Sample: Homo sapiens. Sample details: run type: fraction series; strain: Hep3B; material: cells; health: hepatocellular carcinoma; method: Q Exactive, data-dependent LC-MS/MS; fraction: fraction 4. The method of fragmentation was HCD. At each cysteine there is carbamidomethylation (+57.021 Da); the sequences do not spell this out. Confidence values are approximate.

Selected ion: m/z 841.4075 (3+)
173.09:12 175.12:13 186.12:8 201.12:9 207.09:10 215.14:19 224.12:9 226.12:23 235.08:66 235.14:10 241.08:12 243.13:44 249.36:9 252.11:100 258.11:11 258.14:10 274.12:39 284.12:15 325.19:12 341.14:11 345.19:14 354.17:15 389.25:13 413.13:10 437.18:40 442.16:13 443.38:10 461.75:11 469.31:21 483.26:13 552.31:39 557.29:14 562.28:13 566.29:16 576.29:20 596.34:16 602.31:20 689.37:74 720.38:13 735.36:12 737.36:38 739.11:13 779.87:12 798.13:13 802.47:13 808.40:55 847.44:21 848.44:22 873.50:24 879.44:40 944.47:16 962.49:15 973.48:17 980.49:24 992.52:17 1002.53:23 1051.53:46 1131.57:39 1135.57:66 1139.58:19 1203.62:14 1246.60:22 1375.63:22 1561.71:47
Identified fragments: {"175.12": "y1 +R", "389.25": "y3 +LT", "552.31": "y4 +Y", "689.37": "y5 +H", "345.19": "y5++", "802.47": "y6 +L", "873.50": "y7 +A", "1002.53": "y8 +E", "1131.57": "y9 +E", "566.29": "y9++", "1246.60": "y10 +D", "1375.63": "y11 +E", "1561.71": "y13 +GE", "973.48": "y17++", "1135.57": "y20++ +PQV", "252.11": "b2 +NH", "576.29": "b5 +PQV", "847.44": "b8 +SAL", "186.12": "y3-H2O++", "557.29": "y9-H2O++", "235.08": "b2-NH3", "224.12": "a2", "215.14": "int(LT)", "226.12": "int(PQ)", "258.14": "int(VSA)", "483.26": "int(PQVSA)", "596.34": "int(PQVSAL)", "848.44": "b8 iso1"}
Best hit: NHPQVSALLGEEDEEALHYLTR selected as M+1, high
Modified residues: none | Theoretical neutral mass: 2520.2245 Da | Cleavages seen: 14 of 21 | Protein: Protein SET (SET, Q01105) | Protein positions: 101-122 | Organism: Homo sapiens | Precursor neutral mass: 2521.201 Da (M+1 peak) | Stretches of unproven order: N1-H2, P3-V5, S6-L8, G10-E11, L20-T21